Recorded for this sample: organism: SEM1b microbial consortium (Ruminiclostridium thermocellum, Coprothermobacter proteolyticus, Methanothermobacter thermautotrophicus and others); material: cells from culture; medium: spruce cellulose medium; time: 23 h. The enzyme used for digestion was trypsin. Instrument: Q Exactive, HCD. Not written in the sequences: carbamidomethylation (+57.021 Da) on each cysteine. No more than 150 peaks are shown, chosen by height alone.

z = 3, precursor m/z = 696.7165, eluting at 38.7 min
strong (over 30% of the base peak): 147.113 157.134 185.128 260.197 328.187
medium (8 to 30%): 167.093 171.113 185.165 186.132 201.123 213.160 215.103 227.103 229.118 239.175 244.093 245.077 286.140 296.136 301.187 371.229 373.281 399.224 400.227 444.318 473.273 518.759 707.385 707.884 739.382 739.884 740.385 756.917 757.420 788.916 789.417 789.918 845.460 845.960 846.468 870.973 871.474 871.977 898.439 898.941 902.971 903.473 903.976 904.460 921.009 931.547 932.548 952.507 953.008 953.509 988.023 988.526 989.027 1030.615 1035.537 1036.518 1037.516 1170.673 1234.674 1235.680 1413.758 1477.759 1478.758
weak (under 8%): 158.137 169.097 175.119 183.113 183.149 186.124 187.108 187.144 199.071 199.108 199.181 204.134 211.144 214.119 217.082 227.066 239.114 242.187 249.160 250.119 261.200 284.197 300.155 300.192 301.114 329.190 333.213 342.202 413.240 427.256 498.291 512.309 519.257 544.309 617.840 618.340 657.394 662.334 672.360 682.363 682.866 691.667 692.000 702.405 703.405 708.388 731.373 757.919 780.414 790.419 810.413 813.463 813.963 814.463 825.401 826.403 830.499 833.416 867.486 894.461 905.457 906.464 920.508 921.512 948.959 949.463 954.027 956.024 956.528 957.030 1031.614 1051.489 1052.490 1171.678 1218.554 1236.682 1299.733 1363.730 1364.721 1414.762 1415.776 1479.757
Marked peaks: 147.113 y1 | 260.197 y2 | 373.281 y3 | 187.144 y3^2+ | 444.318 y4 | 702.405 y6 | 830.499 y7 | 931.547 y8 | 1030.615 y9 | 1234.674 y11 | 617.840 y11^2+ | 682.363 y12^2+ | 1477.759 y13 | 739.382 y13^2+ | 788.916 y14^2+ | 845.460 y15^2+ | 902.971 y16^2+ | 952.507 y17^2+ | 988.023 y18^2+ | 185.128 b2 | 284.197 b3 | 399.224 b4 | 512.309 b5 | 242.187 y2-H2O | 1170.673 y11-CH4SO | 1413.758 y13-CH4SO | 707.385 y13-CH4SO^2+ | 756.917 y14-CH4SO^2+ | 813.463 y15-CH4SO^2+ | 870.973 y16-CH4SO^2+ | 920.508 y17-CH4SO^2+ | 956.024 y18-CH4SO^2+ | 894.461 b9-NH3 | 157.134 a2 | 371.229 a4 | 171.113 int. AV | 183.113 int. VT-H2O | 185.165 int. LV-CO | 186.124 int. VN-CO | 187.108 int. VD-CO | 201.123 int. VT | 213.160 int. LV | 214.119 int. VN | 215.103 int. VD | 229.118 int. DL | 244.093 int. NE | 286.140 int. AVD | 301.114 int. NEG | 328.187 int. VDL | 427.256 int. VDLV | 158.137 a2 iso1 | 186.132 b2 iso1 | 261.200 y2 iso1 | 329.190 int. VDL iso1 | 400.227 b4 iso1 | 618.340 y11^2+ iso1 | 682.866 y12^2+ iso1 | 703.405 y6 iso1 | 707.884 y13-CH4SO^2+ iso1 | 708.388 y13-CH4SO^2+ iso2 | 739.884 y13^2+ iso1 | 740.385 y13^2+ iso2 | 757.420 y14-CH4SO^2+ iso1 | 757.919 y14-CH4SO^2+ iso2 | 789.417 y14^2+ iso1 | 789.918 y14^2+ iso2 | 790.419 y14^2+ iso3 | 813.963 y15-CH4SO^2+ iso1 | 814.463 y15-CH4SO^2+ iso2 | 845.960 y15^2+ iso1 | 846.468 y15^2+ iso2 | 871.474 y16-CH4SO^2+ iso1 | 871.977 y16-CH4SO^2+ iso2 | 903.473 y16^2+ iso1 | 903.976 y16^2+ iso2 | 932.548 y8 iso1 | 953.008 y17^2+ iso1 | 953.509 y17^2+ iso2 | 956.528 y18-CH4SO^2+ iso1 | 957.030 y18-CH4SO^2+ iso2 | 988.526 y18^2+ iso1 | 989.027 y18^2+ iso2 | 1031.614 y9 iso1 | 1171.678 y11-CH4SO iso1 | 1235.680 y11 iso1 | 1236.682 y11 iso2 | 1414.762 y13-CH4SO iso1 | 1415.776 y13-CH4SO iso2 | 1478.758 y13 iso1 | 1479.757 y13 iso2
Putative peptide: IAVDLVNEGM(ox)VTKEEAILK - almost certain
Molecular formula: C91H158N22O31S; Calculated monoisotopic mass: 2087.1184 Da; Error: +4.4 ppm; Source protein: Pyruvate, phosphate dikinase (Cthe_1308, A3DF11); Taxon: Acetivibrio thermocellus; Neutral mass: 2087.128 Da